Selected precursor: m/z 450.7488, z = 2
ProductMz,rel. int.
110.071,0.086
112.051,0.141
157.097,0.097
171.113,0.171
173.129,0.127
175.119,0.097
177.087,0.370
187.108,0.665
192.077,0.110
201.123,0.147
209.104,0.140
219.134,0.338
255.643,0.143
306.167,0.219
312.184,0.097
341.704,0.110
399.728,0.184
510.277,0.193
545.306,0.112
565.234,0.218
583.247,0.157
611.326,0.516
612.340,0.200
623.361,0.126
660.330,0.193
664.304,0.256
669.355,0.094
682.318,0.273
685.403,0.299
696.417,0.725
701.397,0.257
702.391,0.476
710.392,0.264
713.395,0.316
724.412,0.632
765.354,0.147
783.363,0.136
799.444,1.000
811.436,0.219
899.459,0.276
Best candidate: TPGRAQISA, near certain, 99%
Formula: C37H65N13O13
Error: +0.6 ppm
Intensity explained: 45%
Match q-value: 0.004
From protein: Caspase-8 (CASP8, Q14790)
Position in protein: 92-100
Organism: Homo sapiens
Residues the ladder does not order: G3-Q6
Annotation:
177.087 y2
702.391 y7
799.444 y8
611.326 b6
306.167 b6(2+)
724.412 b7
811.436 b8
171.113 a2
696.417 a7
510.277 int PGRAQ
623.361 int PGRAQI

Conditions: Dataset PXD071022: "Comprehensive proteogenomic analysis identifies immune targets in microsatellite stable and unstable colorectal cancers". Species of origin: Homo sapiens. These peptides were analyzed without prior protease digestion. The measurements were made on Orbitrap Ascend.